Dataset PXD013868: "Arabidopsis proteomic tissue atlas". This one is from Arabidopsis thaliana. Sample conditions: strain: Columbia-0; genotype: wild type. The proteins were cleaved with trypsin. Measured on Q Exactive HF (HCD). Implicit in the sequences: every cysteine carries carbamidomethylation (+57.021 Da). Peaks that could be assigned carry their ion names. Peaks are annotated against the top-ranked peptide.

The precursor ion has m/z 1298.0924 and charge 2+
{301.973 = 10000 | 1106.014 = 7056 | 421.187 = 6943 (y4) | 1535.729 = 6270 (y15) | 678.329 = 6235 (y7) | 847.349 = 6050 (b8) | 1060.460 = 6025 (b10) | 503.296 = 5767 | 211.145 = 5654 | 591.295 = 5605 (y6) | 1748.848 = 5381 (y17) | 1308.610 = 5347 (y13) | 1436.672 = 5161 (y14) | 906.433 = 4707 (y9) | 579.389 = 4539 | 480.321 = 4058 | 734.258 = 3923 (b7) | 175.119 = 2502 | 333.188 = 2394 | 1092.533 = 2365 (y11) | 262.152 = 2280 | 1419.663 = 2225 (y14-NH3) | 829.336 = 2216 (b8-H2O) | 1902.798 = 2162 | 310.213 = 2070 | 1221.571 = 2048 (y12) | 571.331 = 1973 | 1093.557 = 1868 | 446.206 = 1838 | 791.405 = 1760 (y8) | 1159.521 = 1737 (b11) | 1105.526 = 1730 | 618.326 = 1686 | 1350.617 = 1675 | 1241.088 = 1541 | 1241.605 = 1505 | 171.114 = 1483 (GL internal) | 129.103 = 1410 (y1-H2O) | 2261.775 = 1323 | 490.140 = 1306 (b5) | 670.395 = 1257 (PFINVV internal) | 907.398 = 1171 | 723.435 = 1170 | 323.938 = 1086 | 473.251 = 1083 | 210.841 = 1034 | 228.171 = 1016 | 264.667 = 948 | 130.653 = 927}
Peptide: DGSDDPFINVVQSESVDLSGLGCGK (firm, 99%)
Modifications: only the fixed ones
Theoretical neutral mass: 2594.1806 Da
Precursor mass error: -4.0 ppm
Bond coverage: 13 of 24
Neutral mass: 2594.170 Da
Order not shown by the fragments: D1-D5, P6-F7, N9-V10, S15-V16, G20-L21, G22-K25